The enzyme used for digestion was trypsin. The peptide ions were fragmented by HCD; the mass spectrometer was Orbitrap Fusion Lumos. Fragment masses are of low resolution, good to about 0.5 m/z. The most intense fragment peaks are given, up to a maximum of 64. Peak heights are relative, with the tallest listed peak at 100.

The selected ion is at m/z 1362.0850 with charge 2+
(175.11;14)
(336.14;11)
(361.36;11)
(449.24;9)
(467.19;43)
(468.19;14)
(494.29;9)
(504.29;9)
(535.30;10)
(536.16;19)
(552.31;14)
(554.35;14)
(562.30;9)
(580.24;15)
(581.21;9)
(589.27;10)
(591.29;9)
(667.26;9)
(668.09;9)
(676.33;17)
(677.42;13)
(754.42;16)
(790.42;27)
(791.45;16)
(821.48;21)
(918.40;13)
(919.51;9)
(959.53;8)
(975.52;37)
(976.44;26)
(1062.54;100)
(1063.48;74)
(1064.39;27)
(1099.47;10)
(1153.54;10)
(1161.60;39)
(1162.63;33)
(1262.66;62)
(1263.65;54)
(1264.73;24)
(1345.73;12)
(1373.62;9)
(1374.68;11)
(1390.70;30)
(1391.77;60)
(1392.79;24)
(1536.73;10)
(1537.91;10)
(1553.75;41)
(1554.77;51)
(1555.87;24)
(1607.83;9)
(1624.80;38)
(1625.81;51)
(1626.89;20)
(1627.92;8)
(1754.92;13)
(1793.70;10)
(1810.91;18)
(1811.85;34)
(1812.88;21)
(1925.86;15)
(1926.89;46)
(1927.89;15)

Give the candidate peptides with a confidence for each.
1. MGYDISMDGEAYQTVSGQNSNNSVR | secure, 99%

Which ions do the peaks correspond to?
y1 175.11; y3 361.36; b4-H2O 449.24; b4 467.19; b4 13C 468.19; a5 552.31; b5-H2O 562.30; b5 580.24; y5 589.27; b6 667.26; y6 676.33; y7 790.42; y7 13C 791.45; y8 918.40; y8 13C 919.51; y9 975.52; y9 13C 976.44; y10 1062.54; y10 13C 1063.48; b10 1099.47; y11 1161.60; y11 13C 1162.63; y12 1262.66; y12 13C 1263.65; y13-NH3 1373.62; y13 1390.70; y14-NH3 1536.73; y14-NH3 13C 1537.91; y14 1553.75; y15-NH3 1607.83; y15 1624.80; y17 1810.91; y18 1925.86

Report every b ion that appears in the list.
b4, b5, b6 and b10.

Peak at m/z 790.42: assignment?
Ion: y7. m/z: 790.42. Corresponds to the last 7 residues (NSNNSVR), charge 1+.

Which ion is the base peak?
Assignment for m/z 1062.54: y10, i.e. the last 10 residues (SGQNSNNSVR), charge 1+.

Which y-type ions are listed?
y1, y3, y5, y6, y7, y8, y9, y10, y11, y12, y13, y14, y15, y17 and y18.